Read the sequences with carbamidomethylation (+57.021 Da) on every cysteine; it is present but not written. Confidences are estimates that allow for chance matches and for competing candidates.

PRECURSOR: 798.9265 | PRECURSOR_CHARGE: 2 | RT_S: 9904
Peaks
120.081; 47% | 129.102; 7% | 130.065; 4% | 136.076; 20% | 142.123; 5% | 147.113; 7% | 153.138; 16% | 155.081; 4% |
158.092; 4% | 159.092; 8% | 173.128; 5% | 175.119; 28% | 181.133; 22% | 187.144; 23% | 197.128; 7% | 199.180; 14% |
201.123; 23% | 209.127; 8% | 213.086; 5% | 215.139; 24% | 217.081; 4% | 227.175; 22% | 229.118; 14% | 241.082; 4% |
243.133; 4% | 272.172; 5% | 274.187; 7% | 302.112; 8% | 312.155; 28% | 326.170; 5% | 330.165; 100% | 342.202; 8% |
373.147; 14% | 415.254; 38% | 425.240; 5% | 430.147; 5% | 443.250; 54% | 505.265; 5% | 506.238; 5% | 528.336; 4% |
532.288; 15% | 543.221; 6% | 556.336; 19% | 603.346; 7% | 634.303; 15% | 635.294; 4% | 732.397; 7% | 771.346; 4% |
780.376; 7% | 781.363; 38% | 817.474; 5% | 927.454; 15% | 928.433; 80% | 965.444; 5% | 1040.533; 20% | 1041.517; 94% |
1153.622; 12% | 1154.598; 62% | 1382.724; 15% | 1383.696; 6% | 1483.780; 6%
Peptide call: ITDIIIFFQ(deam)AVCR (weak)
Ion assignments: 175.119 (y1 +R), 505.265 (y4 +AVC), 634.303 (y5 +Q(deam)), 781.363 (y6 +F), 928.433 (y7 +F), 1041.517 (y8 +I), 1154.598 (y9 +I), 1382.724 (y11 +DI), 1483.780 (y12 +T), 215.139 (b2 +IT), 330.165 (b3 +D), 443.250 (b4 +I), 556.336 (b5 +I), 158.092 (y1-NH3), 197.128 (b2-H2O), 312.155 (b3-H2O), 425.240 (b4-H2O), 187.144 (a2), 415.254 (a4), 528.336 (a5), 199.180 (internal II-CO), 201.123 (internal DI-CO), 217.081 (internal TD), 227.175 (internal II), 229.118 (internal DI), 342.202 (internal DII), 120.081 (F immonium)

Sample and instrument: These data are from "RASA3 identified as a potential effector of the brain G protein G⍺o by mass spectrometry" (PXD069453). The sample originates from Mus musculus. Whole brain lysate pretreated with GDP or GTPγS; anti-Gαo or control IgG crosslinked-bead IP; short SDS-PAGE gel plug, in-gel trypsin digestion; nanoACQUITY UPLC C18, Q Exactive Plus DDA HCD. Sample conditions: material: whole brain lysate immunoprecipitate; treatment: anti-Gαo IP, GDP; dose: 100 µM nucleotide; extract: gel plug in-gel tryptic digest. Digestion was done with trypsin. These spectra were measured on Q Exactive Plus.